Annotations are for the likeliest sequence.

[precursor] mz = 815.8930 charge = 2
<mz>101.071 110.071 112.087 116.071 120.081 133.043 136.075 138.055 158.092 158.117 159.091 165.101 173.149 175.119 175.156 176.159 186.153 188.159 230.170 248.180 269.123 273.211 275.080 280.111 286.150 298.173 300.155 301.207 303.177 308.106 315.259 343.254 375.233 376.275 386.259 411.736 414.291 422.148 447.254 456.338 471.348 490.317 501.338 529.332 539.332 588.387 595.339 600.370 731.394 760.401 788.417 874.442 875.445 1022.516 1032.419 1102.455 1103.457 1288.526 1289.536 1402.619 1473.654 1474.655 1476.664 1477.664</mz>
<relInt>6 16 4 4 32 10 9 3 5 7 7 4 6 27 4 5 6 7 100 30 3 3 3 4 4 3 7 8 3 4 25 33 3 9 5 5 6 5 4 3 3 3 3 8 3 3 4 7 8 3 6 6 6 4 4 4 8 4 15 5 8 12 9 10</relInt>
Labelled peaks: 101.071 -> imm(Q); 112.087 -> imm(R-NH3); 120.081 -> imm(F); 133.043 -> imm(C(cam)); 158.092 -> y1-NH3; 159.091 -> imm(W); 175.119 -> y1; 230.170 -> cleaved tag; 286.150 -> y2-NH3; 303.177 -> y2; 315.259 -> a1; 343.254 -> b1; 422.148 -> int. C[Carbamidomethyl]NF; 501.338 -> a2; 529.332 -> b2; 600.370 -> b3; 760.401 -> b4; 874.442 -> b5; 875.445 -> b5 isotope; 1102.455 -> y8; 1288.526 -> y9
Peptide: [TMT6plex]-LWAC[Carbamidomethyl]NFC[Carbamidomethyl]FQR
P(correct): 99%
PTMs: a TMT 6/10/11-plex tag on the N-terminus, carbamidomethylation on C4 and carbamidomethylation on C7
Formula: C71[13C]4H108N19[15N]O17S2
Calculated mass: 1629.7747 Da
Precursor error: -2.0 ppm
Taxon: Mus musculus
Measured neutral mass: 1629.771 Da

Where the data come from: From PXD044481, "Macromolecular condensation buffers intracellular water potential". The origin of the sample is Mus musculus. Recorded for this sample: material: primary lung fibroblasts; tmt channels: control, hypoosmotic, hyperosmotic, low temperature, high temperature (duplicates) mixed in one run. Proteins were proteolysed with trypsin. The peptide ions were fragmented by HCD; the mass spectrometer was Q Exactive.